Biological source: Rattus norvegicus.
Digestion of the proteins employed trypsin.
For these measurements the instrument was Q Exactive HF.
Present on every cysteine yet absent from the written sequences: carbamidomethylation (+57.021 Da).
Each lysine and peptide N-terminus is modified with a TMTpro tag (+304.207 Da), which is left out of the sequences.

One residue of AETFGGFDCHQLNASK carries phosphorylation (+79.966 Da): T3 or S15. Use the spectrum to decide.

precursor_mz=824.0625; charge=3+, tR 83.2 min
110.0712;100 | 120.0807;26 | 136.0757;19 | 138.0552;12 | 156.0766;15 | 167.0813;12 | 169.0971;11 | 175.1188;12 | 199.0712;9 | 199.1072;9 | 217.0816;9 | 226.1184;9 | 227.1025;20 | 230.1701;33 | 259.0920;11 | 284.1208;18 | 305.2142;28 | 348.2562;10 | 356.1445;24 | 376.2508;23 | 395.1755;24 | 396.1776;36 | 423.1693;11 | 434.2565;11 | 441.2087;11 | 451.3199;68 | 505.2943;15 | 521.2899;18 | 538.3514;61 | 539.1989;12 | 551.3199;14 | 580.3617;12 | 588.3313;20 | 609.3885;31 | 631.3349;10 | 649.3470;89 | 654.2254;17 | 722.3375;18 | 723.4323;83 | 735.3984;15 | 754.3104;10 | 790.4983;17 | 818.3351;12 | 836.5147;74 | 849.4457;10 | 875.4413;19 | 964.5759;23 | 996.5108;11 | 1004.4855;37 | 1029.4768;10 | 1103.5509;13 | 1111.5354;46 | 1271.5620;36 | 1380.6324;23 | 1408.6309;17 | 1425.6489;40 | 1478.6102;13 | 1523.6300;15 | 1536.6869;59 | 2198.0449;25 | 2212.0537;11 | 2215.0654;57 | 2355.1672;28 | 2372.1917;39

On the basis of y2 at 538.3514, y4 at 723.4323 and y5 at 836.5147, the site that fits is T3, not S15. It sits on T3: AET[Phospho]FGGFDCHQLNASK.

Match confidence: very high, 99%
Interpreted peaks: [(451.3199, "y1"), (538.3514, "y2"), (609.3885, "y3"), (723.4323, "y4"), (836.5147, "y5"), (964.5759, "y6"), (551.3199, "y7++"), (631.3349, "y8++"), (376.2508, "b1"), (505.2943, "b2"), (588.3313, "b3-H3PO4"), (735.3984, "b4-H3PO4"), (849.4457, "b6-H3PO4"), (996.5108, "b7-H3PO4"), (1111.5354, "b8-H3PO4"), (1271.5620, "b9-H3PO4"), (1408.6309, "b10-H3PO4"), (1536.6869, "b11-H3PO4"), (348.2562, "a1"), (110.0712, "imm(H)"), (120.0807, "imm(F)"), (305.2142, "intact tag")]